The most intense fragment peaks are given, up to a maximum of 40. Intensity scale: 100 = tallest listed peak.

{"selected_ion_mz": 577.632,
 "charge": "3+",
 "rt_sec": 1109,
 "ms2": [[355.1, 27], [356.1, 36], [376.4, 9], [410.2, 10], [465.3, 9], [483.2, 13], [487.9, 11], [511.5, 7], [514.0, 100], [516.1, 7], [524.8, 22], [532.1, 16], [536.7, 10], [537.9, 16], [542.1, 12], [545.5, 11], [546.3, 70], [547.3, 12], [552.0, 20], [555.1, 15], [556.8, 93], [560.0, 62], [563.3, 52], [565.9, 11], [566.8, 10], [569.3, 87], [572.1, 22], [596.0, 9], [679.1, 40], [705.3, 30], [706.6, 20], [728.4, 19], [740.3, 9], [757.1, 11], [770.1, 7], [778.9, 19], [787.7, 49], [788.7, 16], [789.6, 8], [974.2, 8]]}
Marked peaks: 705.3 -> y6 | 487.9 -> y9²⁺ | 514.0 -> b8²⁺ | 679.1 -> b11²⁺ | 728.4 -> b12²⁺ | 778.9 -> b13²⁺ | 483.2 -> b3-NH3 | 770.1 -> b13-H2O²⁺
Candidates:
- (+229.16)-GGRPC(+57.02)PGDTTQVTR (good, 90%)
Modifications: a TMT 6/10/11-plex tag on the N-terminus and carbamidomethylation on C5
Bonds covered: 5 of 13
Protein match: Hemicentin-1 (HMCN1, Q96RW7)
Taxon: Homo sapiens

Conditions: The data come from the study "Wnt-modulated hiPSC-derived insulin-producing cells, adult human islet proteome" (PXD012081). Taxonomy: Homo sapiens. Sample details: run type: fraction series; material: hiPSC-derived pancreatic endocrine cells and adult pancreatic islets (mixed in TMT pool); extract: basic pH reversed-phase peptide fraction. Peptides were produced with trypsin as the protease. The spectra come from Orbitrap Fusion, and fragmentation was by CID. Expect fragment mass errors of up to 0.5 m/z.